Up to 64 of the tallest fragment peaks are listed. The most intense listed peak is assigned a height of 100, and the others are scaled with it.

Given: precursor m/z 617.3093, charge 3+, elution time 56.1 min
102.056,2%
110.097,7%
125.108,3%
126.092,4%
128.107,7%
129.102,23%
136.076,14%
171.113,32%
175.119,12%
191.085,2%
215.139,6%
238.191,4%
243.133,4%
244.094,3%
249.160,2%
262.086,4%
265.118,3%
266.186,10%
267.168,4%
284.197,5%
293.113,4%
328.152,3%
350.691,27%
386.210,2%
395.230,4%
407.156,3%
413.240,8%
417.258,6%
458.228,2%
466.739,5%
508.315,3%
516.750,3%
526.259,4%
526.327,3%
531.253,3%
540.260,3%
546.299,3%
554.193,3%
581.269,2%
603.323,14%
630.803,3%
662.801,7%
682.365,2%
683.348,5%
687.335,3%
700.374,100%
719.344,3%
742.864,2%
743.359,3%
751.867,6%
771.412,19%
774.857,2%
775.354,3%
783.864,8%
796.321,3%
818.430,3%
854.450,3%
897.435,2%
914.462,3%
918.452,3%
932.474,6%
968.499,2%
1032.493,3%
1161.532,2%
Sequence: [+42.0106]-LKEIYENM[+15.9949]APGENKR - 0.85
Mods: acetylation on the N-terminus and oxidation on M8; Error: +1.1 ppm; Backbone bonds with an ion: 12 of 14; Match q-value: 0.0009; Source protein: 26S proteasome non-ATPase regulatory subunit 2 (PSMD2, Q13200)
Peak identities: 102.056 = E immonium | 128.107 = a1+ | 136.076 = Y immonium | 175.119 = y1+ | 215.139 = int(EI-CO) | 243.133 = int(EI) | 244.094 = int(EN) | 262.086 = int(NM[+15.9949]) | 265.118 = int(YE-CO) | 266.186 = b2-H2O+ | 267.168 = b2-NH3+ | 284.197 = b2+ | 293.113 = int(YE) | 350.691 = y6++ | 386.210 = y7++ | 395.230 = b3-H2O+ | 407.156 = int(YEN) | 413.240 = b3+ | 417.258 = y3+ | 458.228 = b7-NH3++ | 466.739 = b7++ | 508.315 = b4-H2O+ | 516.750 = y9++ | 526.259 = int(PGENK) | 526.327 = b4+ | 531.253 = b8-H2O++ | 540.260 = b8++ | 546.299 = y4+ | 554.193 = int(YENM[+15.9949]) | 581.269 = y10++ | 603.323 = y5+ | 630.803 = y11-CH4SO++ | 662.801 = y11++ | 682.365 = y6-H2O+ | 683.348 = y6-NH3+ | 700.374 = y6+ | 719.344 = y12++ | 751.867 = y13-CH4SO++ | 771.412 = y7+ | 774.857 = y13-H2O++ | 775.354 = y13-NH3++ | 783.864 = y13++ | 818.430 = b6+ | 854.450 = y8-CH4SO+ | 914.462 = b7-H2O+ | 918.452 = y8+ | 932.474 = b7+ | 1032.493 = y9+ | 1161.532 = y10+

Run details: Biological source: Homo sapiens. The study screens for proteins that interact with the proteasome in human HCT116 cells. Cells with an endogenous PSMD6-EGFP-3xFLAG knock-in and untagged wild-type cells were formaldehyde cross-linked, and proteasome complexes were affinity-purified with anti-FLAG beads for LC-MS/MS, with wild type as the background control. Sample conditions: strain: HCT116; material: cells; genotype: PSMD6-EGFP-3xFLAG knock-in (homozygous); treatment: formaldehyde cross-linking 0.2%; extract: anti-FLAG pull-down, FLAG peptide elution. Protein cleavage by trypsin. Note that the data were acquired on Q Exactive with HCD fragmentation.